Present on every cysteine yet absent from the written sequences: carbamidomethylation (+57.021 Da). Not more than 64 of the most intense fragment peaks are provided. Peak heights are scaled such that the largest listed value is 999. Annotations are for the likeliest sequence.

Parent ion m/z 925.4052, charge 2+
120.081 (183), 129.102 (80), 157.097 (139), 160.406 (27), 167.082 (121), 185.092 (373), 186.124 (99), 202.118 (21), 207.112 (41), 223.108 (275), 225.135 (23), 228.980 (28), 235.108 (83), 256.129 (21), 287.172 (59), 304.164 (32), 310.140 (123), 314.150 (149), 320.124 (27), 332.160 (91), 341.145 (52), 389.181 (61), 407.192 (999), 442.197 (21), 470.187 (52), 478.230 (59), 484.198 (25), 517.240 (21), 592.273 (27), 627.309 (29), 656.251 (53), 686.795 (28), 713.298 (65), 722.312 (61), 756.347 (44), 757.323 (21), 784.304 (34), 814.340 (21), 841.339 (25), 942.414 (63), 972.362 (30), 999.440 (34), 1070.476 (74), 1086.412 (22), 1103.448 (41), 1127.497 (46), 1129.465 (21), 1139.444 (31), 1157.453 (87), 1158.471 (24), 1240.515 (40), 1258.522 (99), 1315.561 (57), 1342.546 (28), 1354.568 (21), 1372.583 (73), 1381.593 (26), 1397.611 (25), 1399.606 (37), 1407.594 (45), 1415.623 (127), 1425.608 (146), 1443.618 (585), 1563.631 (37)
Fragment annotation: 223.11 y2, 310.14 y3, 407.19 y4, 478.23 y5, 592.27 y7, 1563.63 y18, 186.12 b2, 287.17 b3, 627.31 b7, 756.35 b8, 942.41 b10, 999.44 b11, 1070.48 b12, 1127.50 b13, 1315.56 b15, 1372.58 b16, 686.80 b16++, 1443.62 b17, 722.31 b17++, 389.18 y4-H2O, 517.24 y6-H2O, 1240.52 b14-H2O, 1354.57 b16-H2O, 1425.61 b17-H2O, 1415.62 a17, 157.10 internal-PS-CO, 167.08 internal-PS-H2O, 185.09 internal-PS, 207.11 internal-SF-CO, 235.11 internal-SF, 256.13 internal-TPG, 314.15 internal-PSF-H2O, 332.16 internal-PSF, 341.15 internal-PGGE, 470.19 internal-PGGEE, 120.08 immonium F
Peptide call: GKTPGGEEGEGAGMGGAPSFG (firm)
PTMs: none | Elemental formula: C76H116N22O30S | Monoisotopic mass: 1848.7948 Da | Mass error: +0.5 ppm | Explained intensity: 82% | Backbone bonds with an ion: 14 of 20 | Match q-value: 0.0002 | Precursor neutral mass: 1848.796 Da

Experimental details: The sample: organism: Metallosphaera javensis and Candidatus Micrarchaeota ARM-1; material: whole cells; treatment: co-culture with symbiont ARM-1. Protease used: trypsin. Instrument: Orbitrap Exploris 480; fragmentation: HCD.